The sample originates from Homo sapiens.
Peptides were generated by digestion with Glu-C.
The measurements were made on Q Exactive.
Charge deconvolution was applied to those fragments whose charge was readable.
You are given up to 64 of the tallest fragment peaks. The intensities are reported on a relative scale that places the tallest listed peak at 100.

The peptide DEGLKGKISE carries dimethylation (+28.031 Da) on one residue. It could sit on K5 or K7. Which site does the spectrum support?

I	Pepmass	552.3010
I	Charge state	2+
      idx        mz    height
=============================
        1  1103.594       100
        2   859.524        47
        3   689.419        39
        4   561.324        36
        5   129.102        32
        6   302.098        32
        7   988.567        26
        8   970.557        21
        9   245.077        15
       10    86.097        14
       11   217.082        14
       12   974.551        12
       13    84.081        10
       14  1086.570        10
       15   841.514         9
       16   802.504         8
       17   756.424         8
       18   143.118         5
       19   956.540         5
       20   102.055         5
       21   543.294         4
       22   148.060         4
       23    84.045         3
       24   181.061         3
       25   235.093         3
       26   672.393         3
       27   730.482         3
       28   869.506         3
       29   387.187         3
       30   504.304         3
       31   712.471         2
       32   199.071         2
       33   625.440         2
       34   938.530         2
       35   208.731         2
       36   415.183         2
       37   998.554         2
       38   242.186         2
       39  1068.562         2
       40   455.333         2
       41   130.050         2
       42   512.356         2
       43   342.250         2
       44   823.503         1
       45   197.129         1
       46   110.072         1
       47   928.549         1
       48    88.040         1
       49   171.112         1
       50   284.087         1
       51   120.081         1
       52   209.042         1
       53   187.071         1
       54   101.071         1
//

Position of the modification: K7. Written out: DEGLKGK[Dimethyl]ISE. There is a fit between y4 at 504.304 and y5 at 561.324 and K7, and none between y4 at 504.304 and y5 at 561.324 and K5.

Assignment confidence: high, 90%
What each peak is: 84.05 imm E-18, 84.08 imm K-17, 86.10 imm L/I, 88.04 a1, 102.06 imm E, 130.05 y1-18, 143.12 internal GL-28, 148.06 y1, 171.11 internal GL, 187.07 internal EG, 217.08 a2, 235.09 y2, 242.19 internal LK, 245.08 b2, 284.09 b3-18, 302.10 b3, 342.25 internal KGK[Dimethyl], 387.19 a4, 415.18 b4, 455.33 internal LKGK[Dimethyl], 504.30 y4, 543.29 precursor-18^2+, 561.32 y5, 672.39 y6-17, 689.42 y6, 756.42 b7, 802.50 y7, 841.51 y8-18, 859.52 y8, 869.51 b8, 928.55 a9, 938.53 b9-18, 956.54 b9, 970.56 y9-18, 988.57 y9, 1103.59 precursor